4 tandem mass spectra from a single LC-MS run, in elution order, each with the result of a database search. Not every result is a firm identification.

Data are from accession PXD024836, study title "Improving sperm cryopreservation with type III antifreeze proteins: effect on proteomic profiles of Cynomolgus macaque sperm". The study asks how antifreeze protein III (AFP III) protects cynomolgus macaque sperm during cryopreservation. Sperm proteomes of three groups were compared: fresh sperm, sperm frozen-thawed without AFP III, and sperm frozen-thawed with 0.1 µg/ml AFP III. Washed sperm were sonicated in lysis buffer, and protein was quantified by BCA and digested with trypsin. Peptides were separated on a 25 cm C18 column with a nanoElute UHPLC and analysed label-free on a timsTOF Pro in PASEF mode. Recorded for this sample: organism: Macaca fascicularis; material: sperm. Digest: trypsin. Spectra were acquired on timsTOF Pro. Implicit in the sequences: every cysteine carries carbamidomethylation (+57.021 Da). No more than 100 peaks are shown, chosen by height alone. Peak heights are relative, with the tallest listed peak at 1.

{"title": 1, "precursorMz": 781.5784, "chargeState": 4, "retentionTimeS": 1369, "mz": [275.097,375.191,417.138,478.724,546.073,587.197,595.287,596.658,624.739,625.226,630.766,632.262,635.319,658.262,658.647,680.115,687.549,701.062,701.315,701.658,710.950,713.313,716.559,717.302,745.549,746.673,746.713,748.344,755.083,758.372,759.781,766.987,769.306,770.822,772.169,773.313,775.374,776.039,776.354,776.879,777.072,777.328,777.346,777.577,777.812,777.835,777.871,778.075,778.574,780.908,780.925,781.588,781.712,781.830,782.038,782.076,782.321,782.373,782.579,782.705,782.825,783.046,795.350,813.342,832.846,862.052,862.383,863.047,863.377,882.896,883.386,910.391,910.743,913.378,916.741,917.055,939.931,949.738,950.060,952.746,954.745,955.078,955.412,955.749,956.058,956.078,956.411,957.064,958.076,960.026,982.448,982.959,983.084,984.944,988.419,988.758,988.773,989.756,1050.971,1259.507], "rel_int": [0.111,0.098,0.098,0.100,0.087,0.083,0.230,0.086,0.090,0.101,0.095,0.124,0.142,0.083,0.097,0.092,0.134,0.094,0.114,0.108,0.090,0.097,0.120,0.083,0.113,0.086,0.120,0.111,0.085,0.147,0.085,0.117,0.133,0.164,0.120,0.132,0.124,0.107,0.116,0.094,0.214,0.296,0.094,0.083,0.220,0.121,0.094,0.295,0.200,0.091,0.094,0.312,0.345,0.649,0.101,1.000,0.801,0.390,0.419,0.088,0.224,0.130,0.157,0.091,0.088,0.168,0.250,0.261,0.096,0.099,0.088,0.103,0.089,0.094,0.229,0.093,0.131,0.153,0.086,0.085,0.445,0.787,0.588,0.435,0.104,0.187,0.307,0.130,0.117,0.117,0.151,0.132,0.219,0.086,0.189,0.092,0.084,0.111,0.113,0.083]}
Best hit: CTDYSCVHHSILLYDCRPEESCHGK
Posterior probability: 40%
Alternative assignments: anything else (60%)
Fragment matches: 717.302 is y6 | 1259.507 is y10 | 769.306 is y12^2+ | 982.448 is y16^2+ | 1050.971 is y17^2+ | 746.673 is y18^3+ | 862.052 is y21^3+ | 687.549 is y22^4+ | 954.745 is y23^3+ | 988.419 is y24^3+ | 777.072 is precursor-18^4+ | 777.328 is precursor-17^4+ | 777.577 is precursor-17^4+ isotope | 777.835 is precursor-17^4+ 2nd isotope | 862.383 is y21^3+ isotope | 955.078 is y23^3+ isotope | 955.412 is y23^3+ 2nd isotope | 955.749 is y23^3+ 3rd isotope | 988.758 is y24^3+ isotope

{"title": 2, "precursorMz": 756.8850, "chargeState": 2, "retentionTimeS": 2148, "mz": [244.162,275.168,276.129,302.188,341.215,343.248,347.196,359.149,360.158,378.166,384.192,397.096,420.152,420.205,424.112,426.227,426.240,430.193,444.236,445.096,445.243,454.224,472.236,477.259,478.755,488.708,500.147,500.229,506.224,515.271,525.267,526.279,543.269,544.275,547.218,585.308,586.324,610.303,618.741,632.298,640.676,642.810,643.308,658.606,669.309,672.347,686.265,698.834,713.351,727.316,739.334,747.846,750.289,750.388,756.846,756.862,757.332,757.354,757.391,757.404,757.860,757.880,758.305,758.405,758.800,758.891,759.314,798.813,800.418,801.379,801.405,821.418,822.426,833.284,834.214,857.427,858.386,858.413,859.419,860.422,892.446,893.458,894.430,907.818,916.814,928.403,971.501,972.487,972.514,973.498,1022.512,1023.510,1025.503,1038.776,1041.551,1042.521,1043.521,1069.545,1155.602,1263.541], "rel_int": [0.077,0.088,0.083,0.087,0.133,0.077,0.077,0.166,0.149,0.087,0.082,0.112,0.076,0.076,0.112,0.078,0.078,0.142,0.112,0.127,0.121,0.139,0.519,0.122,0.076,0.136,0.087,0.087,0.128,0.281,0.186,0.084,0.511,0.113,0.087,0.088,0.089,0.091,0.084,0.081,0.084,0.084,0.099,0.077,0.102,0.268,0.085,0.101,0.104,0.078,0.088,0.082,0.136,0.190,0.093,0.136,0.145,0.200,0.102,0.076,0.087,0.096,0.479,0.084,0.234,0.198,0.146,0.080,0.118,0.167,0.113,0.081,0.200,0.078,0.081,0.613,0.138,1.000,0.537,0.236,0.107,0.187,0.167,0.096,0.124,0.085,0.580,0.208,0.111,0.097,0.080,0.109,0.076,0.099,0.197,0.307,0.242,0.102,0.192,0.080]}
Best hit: ASAELALGE[Dehydrated]NSEVLK
Posterior probability: 25%
Alternative assignments: ASAELALGENS[Dehydrated]EVLK (5%); anything else (70%)
Fragment matches under the best match: 800.418 is y7 | 857.427 is y8 | 1041.551 is y10 | 359.149 is b4 | 472.236 is b5 | 543.269 is b6 | 1025.503 is b11 | 672.347 is y6-17 | 420.205 is y8-18^2+ | 477.259 is y9-17^2+ | 454.224 is b5-18 | 525.267 is b6-18 | 544.275 is b6 isotope

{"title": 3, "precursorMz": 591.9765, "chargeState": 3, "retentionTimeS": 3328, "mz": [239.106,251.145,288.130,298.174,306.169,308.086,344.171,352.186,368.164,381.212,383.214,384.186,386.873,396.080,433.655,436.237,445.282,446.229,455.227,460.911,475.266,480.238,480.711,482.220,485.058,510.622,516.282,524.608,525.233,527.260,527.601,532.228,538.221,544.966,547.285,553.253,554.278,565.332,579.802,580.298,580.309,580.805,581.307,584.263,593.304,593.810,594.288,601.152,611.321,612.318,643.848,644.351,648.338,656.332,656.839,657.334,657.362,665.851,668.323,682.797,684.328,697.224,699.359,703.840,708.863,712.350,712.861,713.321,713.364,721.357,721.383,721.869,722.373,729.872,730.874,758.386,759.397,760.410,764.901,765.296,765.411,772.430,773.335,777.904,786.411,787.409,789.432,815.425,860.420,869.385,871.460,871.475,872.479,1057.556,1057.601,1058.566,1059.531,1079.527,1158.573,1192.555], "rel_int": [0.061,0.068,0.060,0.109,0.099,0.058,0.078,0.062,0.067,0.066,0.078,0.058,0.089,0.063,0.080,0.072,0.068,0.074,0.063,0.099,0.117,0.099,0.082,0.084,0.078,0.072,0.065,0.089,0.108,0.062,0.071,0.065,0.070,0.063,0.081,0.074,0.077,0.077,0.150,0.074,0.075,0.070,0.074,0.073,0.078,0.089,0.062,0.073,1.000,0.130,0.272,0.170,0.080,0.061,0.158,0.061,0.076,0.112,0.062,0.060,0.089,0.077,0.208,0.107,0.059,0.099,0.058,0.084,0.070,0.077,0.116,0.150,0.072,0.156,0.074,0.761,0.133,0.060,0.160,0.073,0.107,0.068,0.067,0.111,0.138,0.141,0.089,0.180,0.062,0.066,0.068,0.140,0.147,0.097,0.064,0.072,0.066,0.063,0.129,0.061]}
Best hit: TTLEK[Carbamyl]TWLFHEIGR
Posterior probability: 75%
Alternative assignments: anything else (25%)
Fragment matches: 611.321 is y5 | 306.169 is y5^2+ | 758.386 is y6 | 871.475 is y7 | 436.237 is y7^2+ | 1057.556 is y8 | 1158.573 is y9 | 579.802 is y9^2+ | 729.872 is y11^2+ | 786.411 is y12^2+ | 524.608 is y12^3+ | 594.288 is y5-17 | 656.839 is y10-17^2+ | 721.357 is y11-17^2+ | 777.904 is y12-17^2+ | 298.174 is b3-18 | 699.359 is b6-18 | 527.260 is internal LFHE | 580.309 is y9^2+ isotope | 872.479 is y7 isotope | 1058.566 is y8 isotope

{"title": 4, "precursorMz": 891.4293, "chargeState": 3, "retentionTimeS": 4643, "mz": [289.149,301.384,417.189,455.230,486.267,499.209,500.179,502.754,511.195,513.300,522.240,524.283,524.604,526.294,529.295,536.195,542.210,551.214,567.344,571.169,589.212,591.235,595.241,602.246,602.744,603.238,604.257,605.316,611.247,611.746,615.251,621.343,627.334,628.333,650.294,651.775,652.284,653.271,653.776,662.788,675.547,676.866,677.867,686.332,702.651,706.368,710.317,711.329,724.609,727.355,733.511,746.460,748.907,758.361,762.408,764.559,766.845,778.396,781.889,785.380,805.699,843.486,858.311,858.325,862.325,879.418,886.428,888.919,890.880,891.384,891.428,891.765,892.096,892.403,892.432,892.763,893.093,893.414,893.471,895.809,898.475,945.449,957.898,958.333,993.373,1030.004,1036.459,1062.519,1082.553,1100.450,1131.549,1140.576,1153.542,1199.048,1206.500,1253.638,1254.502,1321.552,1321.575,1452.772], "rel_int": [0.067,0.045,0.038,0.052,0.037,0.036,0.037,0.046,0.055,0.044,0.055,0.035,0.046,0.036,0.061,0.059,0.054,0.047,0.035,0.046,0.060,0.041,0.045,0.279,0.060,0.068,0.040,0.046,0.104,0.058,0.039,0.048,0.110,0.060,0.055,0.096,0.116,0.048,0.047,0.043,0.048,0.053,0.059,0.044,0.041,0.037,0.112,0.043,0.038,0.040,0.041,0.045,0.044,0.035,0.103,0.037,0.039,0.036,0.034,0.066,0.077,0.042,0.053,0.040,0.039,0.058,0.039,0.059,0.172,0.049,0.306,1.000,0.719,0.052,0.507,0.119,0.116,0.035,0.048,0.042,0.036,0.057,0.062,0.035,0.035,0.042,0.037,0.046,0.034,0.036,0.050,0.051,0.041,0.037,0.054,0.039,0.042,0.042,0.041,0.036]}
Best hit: RM[Oxidation]PCAED[Dehydrated]YLSVVLNQLCVLHEK
Posterior probability: 25%
Alternative assignments: RM[Oxidation]PCAE[Dehydrated]DYLSVVLNQLCVLHEK (10%); anything else (65%)
Fragment matches under the best match: 526.294 is y4 | 898.475 is y7 | 1140.576 is y9 | 627.334 is y10^2+ | 676.866 is y11^2+ | 858.325 is b7 | 511.195 is b8^2+ | 611.247 is b10^2+ | 710.317 is b12^2+ | 602.246 is b10-18^2+ | 651.775 is b11-18^2+ | 891.428 is precursor^3+ | 486.267 is internal LCVL | 602.744 is b10-18^2+ isotope | 611.746 is b10^2+ isotope